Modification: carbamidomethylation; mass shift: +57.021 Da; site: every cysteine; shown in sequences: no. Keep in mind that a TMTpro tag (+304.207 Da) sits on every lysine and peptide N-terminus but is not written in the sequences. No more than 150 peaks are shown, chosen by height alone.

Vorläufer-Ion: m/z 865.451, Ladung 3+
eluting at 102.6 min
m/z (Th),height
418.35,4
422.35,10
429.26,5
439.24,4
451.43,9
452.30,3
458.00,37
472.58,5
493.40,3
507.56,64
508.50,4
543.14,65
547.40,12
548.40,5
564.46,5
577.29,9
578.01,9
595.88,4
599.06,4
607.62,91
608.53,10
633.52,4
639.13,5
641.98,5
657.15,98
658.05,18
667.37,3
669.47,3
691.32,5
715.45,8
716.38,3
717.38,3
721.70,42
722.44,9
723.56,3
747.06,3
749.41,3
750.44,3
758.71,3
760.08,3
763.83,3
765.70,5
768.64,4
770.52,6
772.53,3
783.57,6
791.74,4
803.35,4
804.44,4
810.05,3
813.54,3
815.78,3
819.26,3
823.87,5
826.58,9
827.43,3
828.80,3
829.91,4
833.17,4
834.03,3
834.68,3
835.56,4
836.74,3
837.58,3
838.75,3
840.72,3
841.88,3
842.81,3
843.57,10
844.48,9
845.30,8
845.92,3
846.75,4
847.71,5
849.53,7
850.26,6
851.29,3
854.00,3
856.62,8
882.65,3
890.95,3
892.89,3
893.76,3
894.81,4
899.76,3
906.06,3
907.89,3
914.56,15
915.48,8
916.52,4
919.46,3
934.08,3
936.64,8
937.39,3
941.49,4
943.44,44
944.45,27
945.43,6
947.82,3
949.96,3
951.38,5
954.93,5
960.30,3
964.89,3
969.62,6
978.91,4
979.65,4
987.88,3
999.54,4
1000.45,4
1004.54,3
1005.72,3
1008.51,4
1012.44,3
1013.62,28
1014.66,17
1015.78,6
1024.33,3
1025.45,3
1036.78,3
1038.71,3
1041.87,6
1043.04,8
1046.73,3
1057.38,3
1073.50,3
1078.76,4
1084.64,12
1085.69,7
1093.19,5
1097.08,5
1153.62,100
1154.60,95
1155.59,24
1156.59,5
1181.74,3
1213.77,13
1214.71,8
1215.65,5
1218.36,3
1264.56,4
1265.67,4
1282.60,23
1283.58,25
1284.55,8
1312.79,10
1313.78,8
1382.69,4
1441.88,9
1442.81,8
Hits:
- IEPAQAVAEVEPLPEDYYTR, 0.99
Elemental formula: C111[13C]7H181N25[15N]2O38
Explained intensity: 56%
Cleavages seen: 12 of 19
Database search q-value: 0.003
Protein match: Dynactin subunit 4 (Dctn4, Q9QUR2)
Precursor neutral mass: 2593.331 Da
Residues the ladder does not order: P3-A4, P12-L13, P14-Y17, Y18-R20
Fragment annotation: b1 at 418.35 | b5(2+) or y3-NH3 at 422.35 | y3 at 439.24 | b6(2+) at 458.00 | b7(2+) at 507.56 | b8(2+) at 543.14 | b2 at 547.40 | b2+i at 548.40 | y9(2+) at 577.29 | b9(2+) at 607.62 | b10(2+) at 657.15 | b4 at 715.45 | b4+i at 716.38 | b11(2+) at 721.70 | b13(2+) or b5-NH3 at 826.58 | b5 at 843.57 | b6 at 914.56 | b6+i at 915.48 | y7 at 943.44 | y7+i at 944.45 | b7 at 1013.62 | b7+i at 1014.66 | b8 at 1084.64 | b8+i at 1085.69 | y9 at 1153.62 | b9 at 1213.77 | b9+i at 1214.71 | y10 at 1282.60 | b10 at 1312.79 | b10+i at 1313.78 | b11 at 1441.88 | b11+i at 1442.81

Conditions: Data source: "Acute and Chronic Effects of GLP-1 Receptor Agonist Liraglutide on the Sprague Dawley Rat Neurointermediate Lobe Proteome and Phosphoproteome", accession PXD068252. Sample species: Rattus norvegicus. Study of how the GLP-1 receptor agonist liraglutide changes the proteome and phosphoproteome of the rat neurointermediate lobe of the pituitary. Male and female rats received liraglutide or saline vehicle, either once (4 h) or daily for 14 days. Samples were TMT-labelled, pooled and fractionated. Recorded for this sample: material: neurointermediate lobe of pituitary; strain: Sprague Dawley; fraction: 12. Digestion: trypsin. Spectra from Orbitrap Fusion Lumos, fragmentation method CID. Low-resolution MS/MS; allow 0.5 m/z on fragment masses.